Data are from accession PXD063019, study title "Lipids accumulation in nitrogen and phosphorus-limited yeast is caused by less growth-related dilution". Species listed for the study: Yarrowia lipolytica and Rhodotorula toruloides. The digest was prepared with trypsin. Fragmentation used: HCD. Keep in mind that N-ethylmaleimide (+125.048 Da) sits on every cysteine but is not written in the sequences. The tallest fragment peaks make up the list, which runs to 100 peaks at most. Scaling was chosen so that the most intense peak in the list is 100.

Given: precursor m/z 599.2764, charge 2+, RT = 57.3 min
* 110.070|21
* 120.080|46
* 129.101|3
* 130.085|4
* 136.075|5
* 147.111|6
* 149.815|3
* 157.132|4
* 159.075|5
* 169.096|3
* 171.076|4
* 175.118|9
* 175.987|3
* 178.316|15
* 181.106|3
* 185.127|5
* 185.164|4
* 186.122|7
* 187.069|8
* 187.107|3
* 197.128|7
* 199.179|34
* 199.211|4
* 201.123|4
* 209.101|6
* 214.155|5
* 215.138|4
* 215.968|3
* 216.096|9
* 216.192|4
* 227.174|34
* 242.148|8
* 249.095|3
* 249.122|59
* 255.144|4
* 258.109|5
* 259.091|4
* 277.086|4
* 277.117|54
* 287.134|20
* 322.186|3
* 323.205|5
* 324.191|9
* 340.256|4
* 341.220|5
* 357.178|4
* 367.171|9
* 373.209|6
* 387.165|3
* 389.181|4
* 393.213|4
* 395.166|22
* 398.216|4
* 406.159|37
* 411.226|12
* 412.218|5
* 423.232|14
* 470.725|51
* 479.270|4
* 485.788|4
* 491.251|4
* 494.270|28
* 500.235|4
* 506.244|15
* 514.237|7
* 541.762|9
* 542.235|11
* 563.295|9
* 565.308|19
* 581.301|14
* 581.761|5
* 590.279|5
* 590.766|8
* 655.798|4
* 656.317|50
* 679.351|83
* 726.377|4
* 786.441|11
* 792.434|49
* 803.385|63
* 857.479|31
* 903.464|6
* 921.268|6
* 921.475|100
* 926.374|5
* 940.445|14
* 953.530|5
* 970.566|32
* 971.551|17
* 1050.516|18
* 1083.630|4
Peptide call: DAAHFGVCPR (confidence 99%)
Formula: C52H76N16O15S | Theoretical neutral mass: 1196.5397 Da | Precursor mass error: -1.2 ppm | Share of listed intensity explained: 28% | Bond coverage: 7 of 9 | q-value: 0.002 | Precursor neutral mass: 1196.538 Da | Cleavage: one end was not made by the enzyme | Order not shown by the fragments: G6-C8
Fragment annotation:
  175.118 y_1+
  656.317 y_5+
  803.385 y_6+
  940.445 y_7+
  470.725 y_7++
  506.244 y_8++
  541.762 y_9++
  187.069 b_2+
  258.109 b_3+
  395.166 b_4+
  542.235 b_5+
  926.374 b_8+
  255.144 y_2-NH3+
  159.075 a_2+
  367.171 a_4+
  514.237 a_5+
  590.766 parent-NH3++
  110.070 H immonium
  120.080 F immonium